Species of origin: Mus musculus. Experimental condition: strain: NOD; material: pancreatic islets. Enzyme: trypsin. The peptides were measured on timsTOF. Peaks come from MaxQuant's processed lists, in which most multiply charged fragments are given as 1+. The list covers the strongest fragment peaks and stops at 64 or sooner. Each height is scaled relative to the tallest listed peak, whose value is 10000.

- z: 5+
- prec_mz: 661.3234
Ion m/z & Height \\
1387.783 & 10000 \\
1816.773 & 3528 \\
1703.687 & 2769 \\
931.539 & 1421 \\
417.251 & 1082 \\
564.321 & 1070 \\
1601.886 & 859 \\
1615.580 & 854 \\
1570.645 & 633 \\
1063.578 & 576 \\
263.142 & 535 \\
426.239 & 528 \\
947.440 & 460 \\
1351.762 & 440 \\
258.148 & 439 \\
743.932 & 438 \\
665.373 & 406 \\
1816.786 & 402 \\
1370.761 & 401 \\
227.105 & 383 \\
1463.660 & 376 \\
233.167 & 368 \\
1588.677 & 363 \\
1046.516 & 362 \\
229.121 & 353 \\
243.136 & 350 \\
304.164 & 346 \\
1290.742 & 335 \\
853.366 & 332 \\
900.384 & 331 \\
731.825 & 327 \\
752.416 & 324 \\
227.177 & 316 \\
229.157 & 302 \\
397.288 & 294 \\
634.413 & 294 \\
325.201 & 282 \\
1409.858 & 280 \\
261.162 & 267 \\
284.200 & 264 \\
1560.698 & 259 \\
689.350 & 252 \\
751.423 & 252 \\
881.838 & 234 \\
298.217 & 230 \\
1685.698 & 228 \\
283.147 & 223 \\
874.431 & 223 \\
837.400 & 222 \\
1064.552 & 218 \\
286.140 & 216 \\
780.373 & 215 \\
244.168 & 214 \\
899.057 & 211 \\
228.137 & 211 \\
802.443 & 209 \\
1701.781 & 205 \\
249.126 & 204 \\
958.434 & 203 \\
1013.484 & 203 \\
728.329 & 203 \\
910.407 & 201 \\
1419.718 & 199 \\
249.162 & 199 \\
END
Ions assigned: no assignments
Putative IDs: no reliable match